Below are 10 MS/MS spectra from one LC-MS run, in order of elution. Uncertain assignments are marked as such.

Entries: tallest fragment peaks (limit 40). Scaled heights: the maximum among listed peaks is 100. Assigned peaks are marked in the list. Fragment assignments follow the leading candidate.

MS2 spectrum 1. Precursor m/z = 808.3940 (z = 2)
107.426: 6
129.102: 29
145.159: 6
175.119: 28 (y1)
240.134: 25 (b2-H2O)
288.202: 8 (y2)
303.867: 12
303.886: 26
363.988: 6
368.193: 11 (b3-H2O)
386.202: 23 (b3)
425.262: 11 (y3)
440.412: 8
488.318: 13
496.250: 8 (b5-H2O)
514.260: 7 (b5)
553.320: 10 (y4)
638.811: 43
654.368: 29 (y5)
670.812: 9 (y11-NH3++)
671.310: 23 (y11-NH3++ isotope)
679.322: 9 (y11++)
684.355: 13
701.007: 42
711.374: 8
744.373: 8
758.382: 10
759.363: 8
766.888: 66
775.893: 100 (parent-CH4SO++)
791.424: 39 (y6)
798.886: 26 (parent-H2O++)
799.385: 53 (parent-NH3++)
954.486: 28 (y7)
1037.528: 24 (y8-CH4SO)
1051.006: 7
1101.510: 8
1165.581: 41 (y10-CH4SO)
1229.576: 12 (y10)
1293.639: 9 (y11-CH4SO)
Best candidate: EKQGAM[+15.9949]YHTQHLR isolated at M+1, 99%
Modifications: oxidation on M6; Calculated monoisotopic mass: 1613.7733 Da; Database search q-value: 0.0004; Taxon: Homo sapiens; Order taken from the database: E1-K2, G4-A5

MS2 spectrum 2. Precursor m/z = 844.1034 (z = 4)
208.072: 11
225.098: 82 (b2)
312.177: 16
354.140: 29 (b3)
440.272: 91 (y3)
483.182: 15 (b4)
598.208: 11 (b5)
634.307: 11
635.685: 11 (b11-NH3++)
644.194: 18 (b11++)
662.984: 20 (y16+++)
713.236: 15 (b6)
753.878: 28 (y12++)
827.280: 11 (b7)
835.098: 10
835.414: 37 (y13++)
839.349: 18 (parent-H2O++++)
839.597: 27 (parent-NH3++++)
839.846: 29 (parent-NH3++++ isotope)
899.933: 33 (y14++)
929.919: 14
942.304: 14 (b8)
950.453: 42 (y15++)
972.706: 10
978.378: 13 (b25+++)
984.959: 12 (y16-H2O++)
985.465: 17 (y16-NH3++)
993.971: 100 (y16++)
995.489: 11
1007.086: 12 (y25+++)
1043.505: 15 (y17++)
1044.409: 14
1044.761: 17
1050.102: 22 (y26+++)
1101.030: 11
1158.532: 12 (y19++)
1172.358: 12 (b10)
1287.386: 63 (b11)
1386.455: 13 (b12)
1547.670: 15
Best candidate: SHEEDDNDDDDVSTEYGHQAHRHQDHRK isolated at M+1, 99%
Modifications: none; Calculated monoisotopic mass: 3371.3808 Da; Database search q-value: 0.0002; Taxon: Homo sapiens; Order taken from the database: S1-H2, G17-D25, H26-K28

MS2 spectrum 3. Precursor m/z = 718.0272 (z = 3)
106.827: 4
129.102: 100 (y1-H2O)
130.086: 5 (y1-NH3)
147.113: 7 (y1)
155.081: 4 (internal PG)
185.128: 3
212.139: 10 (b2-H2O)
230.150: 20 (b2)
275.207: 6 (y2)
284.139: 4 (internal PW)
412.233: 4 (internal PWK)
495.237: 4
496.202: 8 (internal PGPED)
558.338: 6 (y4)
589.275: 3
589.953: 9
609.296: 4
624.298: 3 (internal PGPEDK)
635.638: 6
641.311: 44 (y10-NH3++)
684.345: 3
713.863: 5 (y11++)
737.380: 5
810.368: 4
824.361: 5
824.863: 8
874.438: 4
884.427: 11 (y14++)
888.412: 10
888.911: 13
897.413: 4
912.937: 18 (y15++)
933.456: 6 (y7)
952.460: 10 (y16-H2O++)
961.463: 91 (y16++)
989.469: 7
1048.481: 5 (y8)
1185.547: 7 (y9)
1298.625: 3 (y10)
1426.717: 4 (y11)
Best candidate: TKPGPEDKLHDQC[+57.0215]SPWKK isolated at M+1, 99%
Modifications: carbamidomethylation on C13; Calculated monoisotopic mass: 2150.0579 Da; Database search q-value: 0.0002; Taxon: Homo sapiens; Order taken from the database: T1-K2, P5-D7, Q12-S14, P15-W16

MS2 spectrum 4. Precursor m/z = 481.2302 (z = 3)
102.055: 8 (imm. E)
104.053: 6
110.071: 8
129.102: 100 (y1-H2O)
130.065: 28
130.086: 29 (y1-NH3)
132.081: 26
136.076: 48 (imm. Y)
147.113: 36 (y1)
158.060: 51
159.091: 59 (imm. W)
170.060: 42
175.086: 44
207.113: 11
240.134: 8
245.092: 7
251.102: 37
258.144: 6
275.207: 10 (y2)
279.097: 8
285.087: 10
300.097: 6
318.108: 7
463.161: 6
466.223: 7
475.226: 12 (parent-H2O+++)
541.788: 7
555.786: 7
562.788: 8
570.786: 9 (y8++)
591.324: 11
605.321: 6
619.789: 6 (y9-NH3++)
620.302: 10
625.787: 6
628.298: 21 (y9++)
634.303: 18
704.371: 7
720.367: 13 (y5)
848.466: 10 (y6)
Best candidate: WDYEKNEW[+15.9949]KK, 70% / something else, 30%

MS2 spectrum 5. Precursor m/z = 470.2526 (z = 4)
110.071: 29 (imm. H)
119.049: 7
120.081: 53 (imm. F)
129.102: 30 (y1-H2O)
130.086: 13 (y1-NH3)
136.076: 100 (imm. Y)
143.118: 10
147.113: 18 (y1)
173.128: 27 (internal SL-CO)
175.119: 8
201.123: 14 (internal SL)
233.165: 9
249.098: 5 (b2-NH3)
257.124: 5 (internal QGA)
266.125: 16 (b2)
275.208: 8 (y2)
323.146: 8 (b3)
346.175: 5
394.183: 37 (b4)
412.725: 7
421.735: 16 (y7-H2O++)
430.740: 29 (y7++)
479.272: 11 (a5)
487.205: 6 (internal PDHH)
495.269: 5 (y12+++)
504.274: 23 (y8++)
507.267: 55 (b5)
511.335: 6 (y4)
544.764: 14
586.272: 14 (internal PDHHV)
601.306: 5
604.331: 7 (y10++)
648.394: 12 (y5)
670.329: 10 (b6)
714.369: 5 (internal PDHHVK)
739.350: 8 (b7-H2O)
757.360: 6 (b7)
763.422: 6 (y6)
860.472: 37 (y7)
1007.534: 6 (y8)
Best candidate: HQGALYSLFPDHHVKK isolated at M+1, 99%
Modifications: none; Calculated monoisotopic mass: 1875.9744 Da; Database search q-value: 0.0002; Taxon: Homo sapiens; Order taken from the database: H1-Q2, H13-V14

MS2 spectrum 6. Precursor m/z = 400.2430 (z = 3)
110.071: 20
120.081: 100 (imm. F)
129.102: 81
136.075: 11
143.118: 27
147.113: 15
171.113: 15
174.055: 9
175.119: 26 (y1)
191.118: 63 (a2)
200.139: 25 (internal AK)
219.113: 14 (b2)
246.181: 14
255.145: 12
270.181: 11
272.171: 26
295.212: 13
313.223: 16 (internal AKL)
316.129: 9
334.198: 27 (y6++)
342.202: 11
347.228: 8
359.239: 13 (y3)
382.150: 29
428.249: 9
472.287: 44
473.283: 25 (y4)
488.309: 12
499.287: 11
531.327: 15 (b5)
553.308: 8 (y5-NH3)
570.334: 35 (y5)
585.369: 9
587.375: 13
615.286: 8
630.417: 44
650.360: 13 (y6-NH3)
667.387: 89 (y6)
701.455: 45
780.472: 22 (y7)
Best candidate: AFAKLPPNALR isolated at M+1, 99%
Modifications: none; Calculated monoisotopic mass: 1196.7030 Da; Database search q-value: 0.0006; Taxon: Homo sapiens; Order taken from the database: A1-F2, A3-K4, A9-L10

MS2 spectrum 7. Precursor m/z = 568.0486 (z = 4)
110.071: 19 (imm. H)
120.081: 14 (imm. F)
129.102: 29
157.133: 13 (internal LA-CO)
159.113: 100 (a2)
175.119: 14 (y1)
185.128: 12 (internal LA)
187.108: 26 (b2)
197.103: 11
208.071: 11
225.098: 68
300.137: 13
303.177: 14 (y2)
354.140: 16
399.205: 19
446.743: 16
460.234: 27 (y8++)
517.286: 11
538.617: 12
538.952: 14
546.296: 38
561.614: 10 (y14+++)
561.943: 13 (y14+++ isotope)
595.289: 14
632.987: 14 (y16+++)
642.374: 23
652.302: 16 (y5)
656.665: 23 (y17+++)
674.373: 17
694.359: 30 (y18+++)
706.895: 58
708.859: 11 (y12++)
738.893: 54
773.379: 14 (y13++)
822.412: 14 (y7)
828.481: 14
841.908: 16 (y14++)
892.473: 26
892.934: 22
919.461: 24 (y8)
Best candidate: SVLALTHEGRFHPGLGYEQR isolated at M+2, 99%
Modifications: none; Calculated monoisotopic mass: 2266.1607 Da; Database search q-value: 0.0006; Taxon: Homo sapiens; Order taken from the database: S1-V2, L5-T6, G9-H12, G14-L15, G16-E18

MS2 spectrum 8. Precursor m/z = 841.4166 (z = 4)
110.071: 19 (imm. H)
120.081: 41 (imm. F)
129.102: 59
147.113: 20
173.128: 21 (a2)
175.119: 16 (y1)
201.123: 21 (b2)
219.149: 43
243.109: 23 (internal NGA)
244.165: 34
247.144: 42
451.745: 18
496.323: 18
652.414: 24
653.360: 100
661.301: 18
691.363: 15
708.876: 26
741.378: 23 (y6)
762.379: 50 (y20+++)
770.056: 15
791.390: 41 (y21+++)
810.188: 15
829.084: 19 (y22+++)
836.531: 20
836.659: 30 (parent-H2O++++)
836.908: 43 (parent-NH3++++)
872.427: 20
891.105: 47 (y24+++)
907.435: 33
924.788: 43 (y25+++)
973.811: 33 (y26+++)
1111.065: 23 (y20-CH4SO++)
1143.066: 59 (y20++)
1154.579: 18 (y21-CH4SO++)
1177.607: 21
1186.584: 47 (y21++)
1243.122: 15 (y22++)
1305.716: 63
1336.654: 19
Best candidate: VTNGAFTGEISPGM[+15.9949]IKDC[+57.0215]GATWVVLGHSERR isolated at M+1, 45% / VTNGAFTGEISP[+15.9949]GMIKDC[+57.0215]GATWVVLGHSERR isolated at M+1, 25% / VTNGAFTGEISPGMIKDC[+57.0215]GATW[+15.9949]VVLGHSERR isolated at M+1, 15% / something else, 15%
These differ only in where the modification sits.
Taxon: Homo sapiens

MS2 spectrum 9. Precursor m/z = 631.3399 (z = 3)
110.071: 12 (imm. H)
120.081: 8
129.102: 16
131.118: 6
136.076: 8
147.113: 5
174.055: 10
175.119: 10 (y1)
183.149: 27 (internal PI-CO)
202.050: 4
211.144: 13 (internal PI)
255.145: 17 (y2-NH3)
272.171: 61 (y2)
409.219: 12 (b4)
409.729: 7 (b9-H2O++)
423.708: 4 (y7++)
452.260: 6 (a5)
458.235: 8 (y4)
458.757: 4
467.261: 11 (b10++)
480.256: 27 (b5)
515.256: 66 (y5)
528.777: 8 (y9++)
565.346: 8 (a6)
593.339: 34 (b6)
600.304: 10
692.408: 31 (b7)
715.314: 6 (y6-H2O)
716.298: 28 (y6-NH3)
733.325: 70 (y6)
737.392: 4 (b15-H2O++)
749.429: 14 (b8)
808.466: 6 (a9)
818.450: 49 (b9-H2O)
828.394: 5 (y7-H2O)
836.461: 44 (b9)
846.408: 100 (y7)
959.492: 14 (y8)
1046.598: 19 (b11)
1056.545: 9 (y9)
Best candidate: ASLHALVGSPIIW[+31.9898]GGEPR, 90%
Modifications: dioxidation on W13; Calculated monoisotopic mass: 1890.9952 Da; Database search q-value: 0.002; Order taken from the database: A1-H4, G15-E16

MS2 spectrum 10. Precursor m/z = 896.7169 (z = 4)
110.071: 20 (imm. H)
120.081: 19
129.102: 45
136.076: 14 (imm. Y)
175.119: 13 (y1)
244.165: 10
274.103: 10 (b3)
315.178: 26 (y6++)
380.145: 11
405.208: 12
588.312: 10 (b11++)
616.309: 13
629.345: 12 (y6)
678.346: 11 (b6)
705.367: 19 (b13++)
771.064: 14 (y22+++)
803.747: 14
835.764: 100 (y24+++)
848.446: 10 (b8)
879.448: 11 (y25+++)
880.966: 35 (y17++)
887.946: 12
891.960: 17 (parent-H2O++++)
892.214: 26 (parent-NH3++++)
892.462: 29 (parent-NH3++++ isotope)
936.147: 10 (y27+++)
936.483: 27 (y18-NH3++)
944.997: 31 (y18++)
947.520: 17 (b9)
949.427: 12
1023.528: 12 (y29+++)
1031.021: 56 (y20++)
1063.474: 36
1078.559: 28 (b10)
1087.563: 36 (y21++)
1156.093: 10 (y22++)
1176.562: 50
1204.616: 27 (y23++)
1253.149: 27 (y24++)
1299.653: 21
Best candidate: ESGLKYVAVMPPHIGDQPLTGAYTVTLDGRGPSR isolated at M+1, 90%
Modifications: none; Calculated monoisotopic mass: 3581.8301 Da; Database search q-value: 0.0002; Taxon: Homo sapiens; Order taken from the database: E1-G3, L4-K5, G15-D16, P18-D28, G29-S33

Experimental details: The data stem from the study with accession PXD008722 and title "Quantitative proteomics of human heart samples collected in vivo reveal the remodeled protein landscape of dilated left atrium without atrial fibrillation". Sample: Homo sapiens. Recorded for this sample: material: right atrium biopsy; clinical group: mitral valve regurgitation; fraction: 5. Digestion: trypsin. The mass spectrometer used was Q Exactive, with HCD as the fragmentation method.